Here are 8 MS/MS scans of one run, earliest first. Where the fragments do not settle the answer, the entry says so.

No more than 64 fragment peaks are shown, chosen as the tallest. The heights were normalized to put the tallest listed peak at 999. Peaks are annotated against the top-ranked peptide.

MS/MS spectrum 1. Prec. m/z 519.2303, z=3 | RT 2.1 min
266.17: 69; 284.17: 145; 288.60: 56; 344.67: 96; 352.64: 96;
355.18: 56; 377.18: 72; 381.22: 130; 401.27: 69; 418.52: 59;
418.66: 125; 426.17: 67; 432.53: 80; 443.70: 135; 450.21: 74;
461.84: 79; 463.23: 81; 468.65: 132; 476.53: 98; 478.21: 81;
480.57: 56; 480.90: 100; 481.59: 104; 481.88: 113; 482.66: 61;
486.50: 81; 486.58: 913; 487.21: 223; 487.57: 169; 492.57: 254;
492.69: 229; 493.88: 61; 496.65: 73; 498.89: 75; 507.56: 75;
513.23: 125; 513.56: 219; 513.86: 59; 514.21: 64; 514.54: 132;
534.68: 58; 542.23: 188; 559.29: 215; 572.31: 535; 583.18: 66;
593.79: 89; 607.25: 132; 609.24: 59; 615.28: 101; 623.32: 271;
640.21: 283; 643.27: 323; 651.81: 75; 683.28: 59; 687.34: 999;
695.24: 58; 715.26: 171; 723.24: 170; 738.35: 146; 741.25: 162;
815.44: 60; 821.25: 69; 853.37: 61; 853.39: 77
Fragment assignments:
* 687.34 = y6
* 486.58 = precursor-H3PO4(3+)
* 572.31 = y5
* 643.27 = b7-H3PO4
* 640.21 = b6
* 492.69 = b9(2+)
* 513.56 = precursor-NH3(3+)
* 559.29 = y11(2+)
* 542.23 = b6-H3PO4
* 723.24 = b7-H2O
* 741.25 = b7
* 443.70 = b9-H3PO4(2+)
* 513.23 = precursor-H2O(3+)
* 593.79 = y12-H3PO4(2+)
* 426.17 = b8-H2O(2+)
* 583.18 = b5
* 815.44 = y7
Assignment: RDS(ph)SGGTKDGDRPK 0.85; else RDSS(ph)GGTKDGDRPK 0.10
The fragments leave the site open.
Precursor mass error: -6.2 ppm
Residues whose order the peaks leave open: R1-S3, S4-G5, G10-K14

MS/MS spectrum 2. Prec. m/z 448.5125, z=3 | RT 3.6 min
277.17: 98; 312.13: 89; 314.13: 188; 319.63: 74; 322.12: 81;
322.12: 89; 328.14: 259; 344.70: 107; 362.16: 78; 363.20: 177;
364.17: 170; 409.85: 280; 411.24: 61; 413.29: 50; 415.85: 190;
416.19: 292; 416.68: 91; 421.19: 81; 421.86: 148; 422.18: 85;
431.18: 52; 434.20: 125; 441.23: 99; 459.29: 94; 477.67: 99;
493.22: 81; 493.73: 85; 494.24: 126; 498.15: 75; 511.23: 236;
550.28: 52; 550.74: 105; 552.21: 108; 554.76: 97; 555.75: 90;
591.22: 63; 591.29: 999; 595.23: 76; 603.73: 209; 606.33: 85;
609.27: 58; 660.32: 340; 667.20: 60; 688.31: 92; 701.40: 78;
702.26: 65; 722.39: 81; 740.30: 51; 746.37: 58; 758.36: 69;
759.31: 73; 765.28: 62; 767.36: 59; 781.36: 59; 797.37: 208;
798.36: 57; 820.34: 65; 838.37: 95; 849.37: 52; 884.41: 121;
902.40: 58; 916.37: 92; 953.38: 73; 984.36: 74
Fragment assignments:
* 591.29 = y5
* 660.32 = y6-H3PO4
* 416.19 = precursor-H3PO4(3+) M+1
* 328.14 = b6-H3PO4(2+)
* 511.23 = y9-H3PO4(2+)
* 603.73 = y10(2+)
* 797.37 = y7-H3PO4
* 415.85 = precursor-H3PO4(3+)
* 363.20 = y3
* 494.24 = y4
* 312.13 = internal SHS
* 362.16 = b3
Assignment: HSHSHS(ph)PMSTR 0.98
Precursor mass error: -6.0 ppm
Residues whose order the peaks leave open: S2-H3, S4-S6, S9-R11

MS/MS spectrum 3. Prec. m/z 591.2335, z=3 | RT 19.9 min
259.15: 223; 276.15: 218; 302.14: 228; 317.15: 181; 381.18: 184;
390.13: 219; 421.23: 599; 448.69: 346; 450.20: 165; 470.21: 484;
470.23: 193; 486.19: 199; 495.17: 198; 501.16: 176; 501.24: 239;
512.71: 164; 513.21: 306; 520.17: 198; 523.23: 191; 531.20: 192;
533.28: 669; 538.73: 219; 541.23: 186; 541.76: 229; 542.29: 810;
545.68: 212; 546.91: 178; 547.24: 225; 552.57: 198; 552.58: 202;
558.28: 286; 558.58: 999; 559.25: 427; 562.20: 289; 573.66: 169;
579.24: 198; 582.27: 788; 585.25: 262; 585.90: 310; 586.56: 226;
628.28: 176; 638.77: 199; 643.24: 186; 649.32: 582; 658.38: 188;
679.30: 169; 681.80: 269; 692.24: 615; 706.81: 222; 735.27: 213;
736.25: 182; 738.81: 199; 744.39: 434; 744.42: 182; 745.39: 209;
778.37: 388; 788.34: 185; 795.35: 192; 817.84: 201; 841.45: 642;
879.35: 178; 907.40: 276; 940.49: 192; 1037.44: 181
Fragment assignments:
* 558.58 = precursor-H3PO4(3+)
* 692.24 = b11(2+)
* 649.32 = y5
* 778.37 = y6
* 448.69 = b8-H3PO4(2+)
* 513.21 = b9-H3PO4(2+)
* 562.20 = b9(2+)
* 907.40 = y7
* 585.25 = precursor-H2O(3+)
* 276.15 = y2
* 817.84 = y13(2+)
* 643.24 = b11-H3PO4(2+)
* 381.18 = b3
* 736.25 = b6
Assignment: HDKS(ph)STEEEMEIEK 0.45; else HDKSS(ph)TEEEMEIEK 0.30; else HDKSST(ph)EEEMEIEK 0.20
The fragments leave the site open.

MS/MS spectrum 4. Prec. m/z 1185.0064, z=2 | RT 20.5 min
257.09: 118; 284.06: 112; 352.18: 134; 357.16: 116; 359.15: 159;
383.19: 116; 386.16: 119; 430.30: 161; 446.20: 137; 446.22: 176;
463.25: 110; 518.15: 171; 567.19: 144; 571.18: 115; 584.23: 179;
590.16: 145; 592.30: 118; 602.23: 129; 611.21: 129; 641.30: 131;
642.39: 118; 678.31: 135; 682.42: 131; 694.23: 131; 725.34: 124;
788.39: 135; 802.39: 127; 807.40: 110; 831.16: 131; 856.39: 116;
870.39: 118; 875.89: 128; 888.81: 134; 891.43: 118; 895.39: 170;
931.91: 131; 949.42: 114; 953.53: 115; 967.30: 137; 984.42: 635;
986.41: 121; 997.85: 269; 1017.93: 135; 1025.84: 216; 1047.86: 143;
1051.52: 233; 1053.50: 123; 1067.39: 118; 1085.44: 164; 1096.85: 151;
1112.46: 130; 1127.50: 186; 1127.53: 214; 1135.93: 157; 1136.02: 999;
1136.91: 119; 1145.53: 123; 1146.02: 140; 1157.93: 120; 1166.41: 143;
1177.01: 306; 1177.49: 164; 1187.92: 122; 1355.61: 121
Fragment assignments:
* 1136.02 = precursor-H3PO4(2+)
* 984.42 = b10
* 584.23 = b6-H2O
* 1017.93 = b20(2+)
* 875.89 = y17-NH3(2+)
* 592.30 = y5
* 463.25 = y4
Assignment: SGAEEQGPIDGPSKS(ph)GAEEQTSK 0.30; else SGAEEQGPIDGPS(ph)KSGAEEQTSK 0.15; else S(ph)GAEEQGPIDGPSKSGAEEQTSK 0.15; else something unlisted 0.40
The fragments leave the site open.

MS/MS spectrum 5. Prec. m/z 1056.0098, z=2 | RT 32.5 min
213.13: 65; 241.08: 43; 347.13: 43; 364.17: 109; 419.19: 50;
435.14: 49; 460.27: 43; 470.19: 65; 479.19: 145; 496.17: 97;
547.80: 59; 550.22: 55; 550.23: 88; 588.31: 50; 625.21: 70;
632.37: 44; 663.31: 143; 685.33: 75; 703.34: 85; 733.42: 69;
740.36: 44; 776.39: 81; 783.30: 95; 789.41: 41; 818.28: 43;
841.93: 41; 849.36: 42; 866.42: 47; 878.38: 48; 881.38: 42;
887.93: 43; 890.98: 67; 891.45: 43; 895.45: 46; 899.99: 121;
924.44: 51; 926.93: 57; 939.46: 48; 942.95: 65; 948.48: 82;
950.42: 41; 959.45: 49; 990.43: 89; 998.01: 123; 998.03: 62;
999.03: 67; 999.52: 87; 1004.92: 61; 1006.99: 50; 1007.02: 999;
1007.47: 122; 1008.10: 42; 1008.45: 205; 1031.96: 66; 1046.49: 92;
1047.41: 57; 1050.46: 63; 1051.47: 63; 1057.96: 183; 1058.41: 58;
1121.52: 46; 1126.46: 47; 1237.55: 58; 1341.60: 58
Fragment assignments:
* 1007.02 = precursor-H3PO4(2+)
* 479.19 = y4
* 663.31 = y6
* 364.17 = y3
* 783.30 = b6
* 550.23 = y5
* 776.39 = y7
* 895.45 = b8-H3PO4
* 1121.52 = b9
Assignment: T(ph)DSRDKPLKDVIIADC(cam)GK 0.75; else TDS(ph)RDKPLKDVIIADC(cam)GK 0.15
The fragments leave the site open.

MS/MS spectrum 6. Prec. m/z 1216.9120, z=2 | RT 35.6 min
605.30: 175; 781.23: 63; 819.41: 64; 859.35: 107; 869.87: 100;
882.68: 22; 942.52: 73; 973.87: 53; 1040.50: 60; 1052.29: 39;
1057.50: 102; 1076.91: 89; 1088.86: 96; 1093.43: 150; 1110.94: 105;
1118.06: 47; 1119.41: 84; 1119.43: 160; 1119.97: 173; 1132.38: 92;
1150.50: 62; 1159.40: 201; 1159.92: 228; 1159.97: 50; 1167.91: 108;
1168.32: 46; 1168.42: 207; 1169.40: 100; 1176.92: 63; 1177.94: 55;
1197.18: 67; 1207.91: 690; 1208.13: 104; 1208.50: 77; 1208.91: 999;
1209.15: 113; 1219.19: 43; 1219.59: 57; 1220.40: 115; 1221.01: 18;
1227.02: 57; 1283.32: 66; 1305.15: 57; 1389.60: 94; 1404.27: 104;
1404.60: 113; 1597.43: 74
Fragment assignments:
* 1207.91 = precursor-H2O(2+)
* 605.30 = y5
* 1167.91 = precursor-H3PO4(2+)
* 1283.32 = b10
* 819.41 = y7
* 781.23 = b6-H2O
* 1150.50 = y10
* 1168.32 = b9
Assignment: EEGRC(cam)S(ph)SS(ph)DDDTDVDMEGLR 0.20; else EEGRC(cam)S(ph)S(ph)SDDDTDVDMEGLR 0.15; else EEGRC(cam)SS(ph)S(ph)DDDTDVDMEGLR 0.10; else EEGRC(cam)S(ph)SSDDDT(ph)DVDMEGLR 0.05; else something unlisted 0.50
The fragments leave the site open.

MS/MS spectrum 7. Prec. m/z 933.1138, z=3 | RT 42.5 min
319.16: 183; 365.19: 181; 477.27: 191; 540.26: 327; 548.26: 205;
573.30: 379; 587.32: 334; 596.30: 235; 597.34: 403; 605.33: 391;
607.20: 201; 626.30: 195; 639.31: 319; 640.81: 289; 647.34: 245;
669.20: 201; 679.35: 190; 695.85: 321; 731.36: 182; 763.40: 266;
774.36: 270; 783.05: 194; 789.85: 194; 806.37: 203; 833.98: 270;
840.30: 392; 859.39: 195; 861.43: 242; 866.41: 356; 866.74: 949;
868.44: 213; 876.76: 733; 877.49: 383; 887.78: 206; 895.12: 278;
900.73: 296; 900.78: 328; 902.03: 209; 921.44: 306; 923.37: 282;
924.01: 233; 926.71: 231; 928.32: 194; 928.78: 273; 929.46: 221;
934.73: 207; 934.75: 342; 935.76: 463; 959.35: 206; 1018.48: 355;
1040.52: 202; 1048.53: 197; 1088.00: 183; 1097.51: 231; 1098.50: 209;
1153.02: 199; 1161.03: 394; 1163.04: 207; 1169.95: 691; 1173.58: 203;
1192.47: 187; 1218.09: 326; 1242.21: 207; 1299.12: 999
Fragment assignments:
* 1299.12 = y24(2+)
* 866.74 = y24(3+) M+1
* 1161.03 = y22(2+)
* 605.33 = b5
* 866.41 = y24(3+)
* 587.32 = b5-H2O
* 763.40 = b7
* 477.27 = b4
* 1088.00 = y21-H2O(2+)
Assignment: TVYLQSALSSSTSAEKFPS(ph)PHPSPAK 0.30; else TVYLQSALSSSTSAEKFPSPHPS(ph)PAK 0.20; else something unlisted 0.50
The fragments leave the site open.

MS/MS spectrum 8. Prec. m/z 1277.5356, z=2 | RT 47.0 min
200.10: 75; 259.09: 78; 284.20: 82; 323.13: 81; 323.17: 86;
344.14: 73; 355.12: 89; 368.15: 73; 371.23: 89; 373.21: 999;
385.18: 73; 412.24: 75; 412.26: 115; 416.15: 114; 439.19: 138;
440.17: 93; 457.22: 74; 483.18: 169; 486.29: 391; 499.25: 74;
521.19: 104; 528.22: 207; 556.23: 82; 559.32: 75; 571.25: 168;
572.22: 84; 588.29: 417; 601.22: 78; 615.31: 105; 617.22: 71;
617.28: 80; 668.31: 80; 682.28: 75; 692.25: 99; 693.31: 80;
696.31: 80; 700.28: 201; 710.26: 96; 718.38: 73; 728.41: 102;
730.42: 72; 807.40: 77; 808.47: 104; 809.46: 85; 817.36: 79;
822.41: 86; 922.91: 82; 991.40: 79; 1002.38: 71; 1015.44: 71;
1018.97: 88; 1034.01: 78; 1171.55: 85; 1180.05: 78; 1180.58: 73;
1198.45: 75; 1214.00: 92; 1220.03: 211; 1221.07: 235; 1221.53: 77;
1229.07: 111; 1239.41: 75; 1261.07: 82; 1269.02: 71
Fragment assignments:
* 373.21 = y3
* 486.29 = y4
* 700.28 = b7
* 571.25 = b6
* 439.19 = b5-NH3
* 728.41 = y6
* 200.10 = b2
* 682.28 = b7-H2O
* 385.18 = b4
* 1269.02 = precursor-NH3(2+)
Assignment: AQGQADESS(ph)ENEEEEIELIPEK 0.50; else AQGQADES(ph)SENEEEEIELIPEK 0.35
The fragments leave the site open.

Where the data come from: The sample comes from Homo sapiens. Digestion was done with trypsin. The instrument was autoflex.